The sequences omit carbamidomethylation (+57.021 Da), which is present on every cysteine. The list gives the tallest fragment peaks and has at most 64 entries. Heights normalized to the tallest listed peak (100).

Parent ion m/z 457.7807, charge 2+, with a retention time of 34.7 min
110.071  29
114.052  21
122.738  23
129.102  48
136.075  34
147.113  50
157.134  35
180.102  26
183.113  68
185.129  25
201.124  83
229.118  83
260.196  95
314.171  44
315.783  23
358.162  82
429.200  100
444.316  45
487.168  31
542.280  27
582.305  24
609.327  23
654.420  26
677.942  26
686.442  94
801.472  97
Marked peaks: 147.113 -> y1; 260.196 -> y2; 444.316 -> y4; 686.442 -> y6; 801.472 -> y7; 229.118 -> b2; 358.162 -> b3; 542.280 -> b5; 129.102 -> y1-H2O; 201.124 -> a2; 157.134 -> internal LA-CO; 185.129 -> internal LA; 314.171 -> internal ELA; 429.200 -> internal DELA
Top hit: LDELAILK
Confidence: 0.99
Modifications: none
Monoisotopic mass: 913.5484 Da
Precursor error: -1.7 ppm
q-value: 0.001
Order not shown by the fragments: none

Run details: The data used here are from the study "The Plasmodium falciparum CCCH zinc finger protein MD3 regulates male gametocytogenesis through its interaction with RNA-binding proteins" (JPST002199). Protease: trypsin. Fragmentation | HCD.